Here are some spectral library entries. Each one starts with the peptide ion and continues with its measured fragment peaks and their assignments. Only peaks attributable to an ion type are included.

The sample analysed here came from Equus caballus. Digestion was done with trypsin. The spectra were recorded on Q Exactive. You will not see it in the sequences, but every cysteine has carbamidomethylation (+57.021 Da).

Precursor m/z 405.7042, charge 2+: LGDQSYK
(101.072 31) = imm. Q | (129.103 71) = y1-H2O | (130.087 34) = y1-NH3 | (136.076 86) = imm. Y |
(143.118 25) = a2 | (147.113 45) = y1 | (244.093 16) = int DQ | (301.114 18) = int GDQ |
(310.177 57) = y2 | (388.147 20) = int GDQS | (397.209 46) = y3 | (525.266 19) = y4 |
(640.295 19) = y5 | (697.316 100) = y6
Assignment confidence: 0.99

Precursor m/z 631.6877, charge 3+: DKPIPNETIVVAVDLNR
(175.119 34) = y1 | (226.118 15) = b2-H2O | (272.135 25) = y2-NH3 | (402.247 51) = y3 |
(517.273 55) = y4 | (616.342 57) = y5 | (687.380 100) = y6 | (786.449 69) = y7 |
(885.513 34) = y8 | (895.451 28) = b8
Assignment confidence: 0.99

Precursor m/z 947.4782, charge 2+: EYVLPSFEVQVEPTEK
(102.055 2) = a1 | (120.081 7) = imm. F | (129.102 3) = y1-H2O | (130.086 2) = y1-NH3 |
(136.076 9) = imm. Y | (147.113 4) = y1 | (157.097 5) = int PS-CO | (167.081 2) = int PS-H2O |
(181.097 2) = int PT-H2O | (185.092 7) = int PS | (199.108 3) = int PT | (228.135 4) = int VQ |
(235.108 1) = int SF | (258.145 2) = y2-H2O | (263.139 2) = int YV | (265.118 55) = a2 |
(275.103 13) = b2-H2O | (276.155 3) = y2 | (277.119 4) = int FE | (293.113 100) = b2 |
(314.150 5) = int PSF-H2O | (332.161 3) = int PSF | (357.178 5) = int EVQ | (364.150 3) = int SFE |
(374.171 14) = b3-H2O | (376.184 2) = int FEV | (377.204 4) = y3 | (392.182 33) = b3 |
(456.246 8) = y4-H2O | (461.204 19) = int PSFE | (474.256 34) = y4 | (560.272 12) = int PSFEV |
(585.287 8) = y5-H2O | (603.298 12) = y5 | (688.330 10) = int PSFEVQ | (695.346 4) = y12^2+ |
(702.367 9) = y6 | (813.402 4) = y7-NH3 | (830.426 7) = y7 | (929.494 8) = y8 |
(1058.540 4) = y9 | (1205.601 6) = y10 | (1292.637 5) = y11 | (1371.672 2) = y12-H2O |
(1389.691 29) = y12
Assignment confidence: 0.99

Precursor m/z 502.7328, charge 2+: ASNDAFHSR
(110.072 99) = imm. H | (131.082 77) = a2 | (159.076 63) = b2 | (175.119 53) = y1 |
(202.082 44) = int SN | (262.151 92) = y2 | (399.210 86) = y3 | (546.279 88) = y4 |
(617.317 100) = y5 | (732.344 69) = y6 | (846.381 49) = y7
Assignment confidence: 0.99